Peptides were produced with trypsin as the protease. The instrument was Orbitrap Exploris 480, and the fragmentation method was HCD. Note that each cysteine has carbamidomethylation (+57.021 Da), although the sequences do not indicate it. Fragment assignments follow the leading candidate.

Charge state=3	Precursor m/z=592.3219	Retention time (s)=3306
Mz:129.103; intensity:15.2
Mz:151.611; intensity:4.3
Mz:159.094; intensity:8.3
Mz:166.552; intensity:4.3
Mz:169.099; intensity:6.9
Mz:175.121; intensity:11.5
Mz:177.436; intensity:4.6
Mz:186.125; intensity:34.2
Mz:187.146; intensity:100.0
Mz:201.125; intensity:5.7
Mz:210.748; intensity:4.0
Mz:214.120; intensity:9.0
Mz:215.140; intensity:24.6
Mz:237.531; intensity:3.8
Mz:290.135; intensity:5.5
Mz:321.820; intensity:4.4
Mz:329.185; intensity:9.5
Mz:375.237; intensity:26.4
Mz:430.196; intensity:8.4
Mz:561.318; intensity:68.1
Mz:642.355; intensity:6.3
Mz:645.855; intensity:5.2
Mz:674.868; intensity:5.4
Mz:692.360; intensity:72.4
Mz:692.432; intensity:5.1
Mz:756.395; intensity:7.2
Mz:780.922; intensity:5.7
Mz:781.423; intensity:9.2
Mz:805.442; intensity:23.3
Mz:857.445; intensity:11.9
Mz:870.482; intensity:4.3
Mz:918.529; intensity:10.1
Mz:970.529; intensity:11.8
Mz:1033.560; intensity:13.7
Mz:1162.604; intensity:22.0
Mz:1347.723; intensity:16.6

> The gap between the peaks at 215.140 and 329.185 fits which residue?
With a residue mass of 114.043, asparagine (N) matches the gap of 114.045.

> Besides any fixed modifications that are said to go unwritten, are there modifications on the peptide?
The answer is no.

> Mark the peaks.
Imm-W	159.094
y1	175.121
int. GK	186.125
a2	187.146
int. SI	201.125
int. NV	214.120
b2	215.140
b3	329.185
y3	375.237
int. GKED	430.196
y4	561.318
y10 2+	645.855
y5	692.360
y13 2+	780.922
y13 2+ M+1	781.423
y6	805.442
b8	857.445
y7	918.529
b9	970.529
y8	1033.560
y9	1162.604
y11	1347.723

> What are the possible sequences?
{"TLNVGKEDLLMWSIR": "firm"}

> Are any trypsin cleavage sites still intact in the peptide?
The peptide has 1, after K6.

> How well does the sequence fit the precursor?
Theory gives m/z 592.3222; the error is then -0.5 ppm.

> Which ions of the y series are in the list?
y1, y3, y4, y5, y6, y7, y8, y9, y10, y11 and y13.

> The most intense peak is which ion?
m/z 187.146 is due to a2, that is, the first 2 residues (TL), charge 1+, minus CO.